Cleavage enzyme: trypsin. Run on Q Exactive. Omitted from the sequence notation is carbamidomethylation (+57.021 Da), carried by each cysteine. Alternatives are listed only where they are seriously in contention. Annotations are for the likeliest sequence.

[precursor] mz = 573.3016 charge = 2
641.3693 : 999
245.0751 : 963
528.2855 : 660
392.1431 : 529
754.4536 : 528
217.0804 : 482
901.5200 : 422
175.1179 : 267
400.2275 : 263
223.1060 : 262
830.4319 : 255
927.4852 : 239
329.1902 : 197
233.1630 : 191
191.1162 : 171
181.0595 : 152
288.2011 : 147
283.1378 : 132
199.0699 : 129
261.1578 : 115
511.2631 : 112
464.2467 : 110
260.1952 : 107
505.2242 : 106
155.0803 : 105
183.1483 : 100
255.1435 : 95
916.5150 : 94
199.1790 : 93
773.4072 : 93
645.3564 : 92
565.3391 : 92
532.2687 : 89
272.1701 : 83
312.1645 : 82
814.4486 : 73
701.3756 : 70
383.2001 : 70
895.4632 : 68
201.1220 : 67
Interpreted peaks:
641.3693 → y6
245.0751 → b2
528.2855 → y5
392.1431 → b3
754.4536 → y7
217.0804 → a2
901.5200 → y8
175.1179 → y1
400.2275 → y4
329.1902 → y3
233.1630 → FL-CO internal
261.1578 → FL internal
511.2631 → y5-NH3
505.2242 → b4
155.0803 → GP internal
255.1435 → y2-NH3
272.1701 → y2
312.1645 → y3-NH3
383.2001 → y4-NH3
Possible sequences: {"DEFLIQAGPR": "confident"}
Mods: none | Formula: C51H80N14O16 | Monoisotopic mass: 1144.5877 Da | Precursor error: +0.8 ppm | Explained intensity: 70% | Bonds covered: 8 of 9 | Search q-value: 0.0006